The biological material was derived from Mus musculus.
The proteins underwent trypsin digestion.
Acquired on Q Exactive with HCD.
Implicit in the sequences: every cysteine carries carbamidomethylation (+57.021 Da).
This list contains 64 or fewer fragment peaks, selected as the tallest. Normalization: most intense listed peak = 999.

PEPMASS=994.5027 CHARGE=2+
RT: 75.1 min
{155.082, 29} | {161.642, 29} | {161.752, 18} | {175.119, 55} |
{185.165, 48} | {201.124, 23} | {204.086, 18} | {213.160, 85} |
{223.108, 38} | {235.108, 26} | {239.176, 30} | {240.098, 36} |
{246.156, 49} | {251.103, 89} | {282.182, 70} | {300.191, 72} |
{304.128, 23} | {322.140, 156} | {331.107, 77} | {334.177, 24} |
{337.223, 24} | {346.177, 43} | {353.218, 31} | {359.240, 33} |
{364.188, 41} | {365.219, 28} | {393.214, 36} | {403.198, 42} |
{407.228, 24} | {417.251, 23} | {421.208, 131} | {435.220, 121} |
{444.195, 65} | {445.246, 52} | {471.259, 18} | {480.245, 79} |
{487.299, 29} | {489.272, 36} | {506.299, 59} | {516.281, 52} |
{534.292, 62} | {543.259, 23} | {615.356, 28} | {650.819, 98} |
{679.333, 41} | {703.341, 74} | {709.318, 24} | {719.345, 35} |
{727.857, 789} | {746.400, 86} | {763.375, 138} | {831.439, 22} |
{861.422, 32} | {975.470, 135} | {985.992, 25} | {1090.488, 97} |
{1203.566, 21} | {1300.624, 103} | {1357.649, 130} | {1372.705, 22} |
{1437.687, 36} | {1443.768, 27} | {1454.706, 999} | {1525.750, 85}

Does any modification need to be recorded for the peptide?
Nope.

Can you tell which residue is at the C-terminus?
Arginine, i.e. R.

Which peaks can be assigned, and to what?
[(155.082, "int PG"), (175.119, "y1"), (185.165, "a2"), (201.124, "int LS"), (213.160, "b2"), (223.108, "int SY-CO"), (235.108, "int YA"), (246.156, "y2"), (251.103, "int SY"), (282.182, "b3-H2O"), (300.191, "b3"), (304.128, "int SYA-H2O"), (322.140, "int SYA"), (346.177, "int LSY-H2O"), (359.240, "y3"), (364.188, "int LSY"), (365.219, "int PGPL"), (445.246, "b4-H2O"), (480.245, "int PGPLD"), (487.299, "y4"), (506.299, "a5"), (516.281, "b5-H2O"), (534.292, "b5"), (615.356, "y5"), (650.819, "y11++"), (679.333, "y12++"), (719.345, "y13-NH3++"), (727.857, "y13++"), (746.400, "y6"), (763.375, "y14++"), (861.422, "y7"), (975.470, "y8"), (985.992, "prec-NH3++"), (1090.488, "y9"), (1203.566, "y10"), (1300.624, "y11"), (1357.649, "y12"), (1437.687, "y13-NH3"), (1454.706, "y13"), (1525.750, "y14")]

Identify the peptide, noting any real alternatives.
{"VLSYAPGPLDNDMQQLAR": "secure"}

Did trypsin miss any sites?
Count: 0.

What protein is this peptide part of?
Sepiapterin reductase (Spr, Q64105), residues 194 to 211.

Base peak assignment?
m/z 1454.706 is y13: the last 13 residues (PGPLDNDMQQLAR), charge 1+.